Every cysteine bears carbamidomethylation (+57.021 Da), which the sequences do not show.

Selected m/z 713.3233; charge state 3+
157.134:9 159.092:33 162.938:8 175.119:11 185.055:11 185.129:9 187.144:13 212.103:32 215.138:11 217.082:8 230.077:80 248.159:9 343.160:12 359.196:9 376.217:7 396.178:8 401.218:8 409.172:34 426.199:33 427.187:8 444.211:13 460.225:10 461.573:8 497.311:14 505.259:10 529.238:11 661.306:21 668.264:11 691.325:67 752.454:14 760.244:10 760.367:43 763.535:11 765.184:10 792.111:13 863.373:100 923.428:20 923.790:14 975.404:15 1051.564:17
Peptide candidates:
* DNLTLWTSDTQGDGEEQTK [0.90]
Modifications: none | Molecular formula: C88H136N24O38 | Calculated mass: 2136.9447 Da | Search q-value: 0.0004 | Neutral mass: 2136.948 Da | Order not fixed by the main ion series: D1-N2, L5-Q11, G12-D13, G14-E15, T18-K19
Peak labels:
157.134 9 ?
159.092 33 immonium W
162.938 8 ?
175.119 11 ?
185.055 11 ?
185.129 9 ?
187.144 13 int(LT-CO)
212.103 32 ?
215.138 11 int(LT)
217.082 8 int(DT)
230.077 80 b2
248.159 9 y2
343.160 12 b3
359.196 9 y3-NH3
376.217 7 y3
396.178 8 ?
401.218 8 int(TLW)
409.172 34 ?
426.199 33 b4-H2O
427.187 8 b4-NH3
444.211 13 b4
460.225 10 ?
461.573 8 ?
497.311 14 ?
505.259 10 y4
529.238 11 ?
661.306 21 ?
668.264 11 ?
691.325 67 y6
752.454 14 ?
760.244 10 ?
760.367 43 ?
763.535 11 ?
765.184 10 ?
792.111 13 ?
863.373 100 y8
923.428 20 ?
923.790 14 ?
975.404 15 ?
1051.564 17 ?

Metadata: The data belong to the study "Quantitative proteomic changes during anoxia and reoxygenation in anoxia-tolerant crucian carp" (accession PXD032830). The study asks how the proteome of the anoxia-tolerant crucian carp responds to anoxia and reoxygenation. Brain, heart and liver from fish kept in normoxia, five days of anoxia, or five days of anoxia plus one day of reoxygenation (six fish per group) were analysed by label-free proteomics. Conditions of this sample: organism: Carassius carassius. Digestion enzyme: trypsin. Instrument for these spectra: Q Exactive.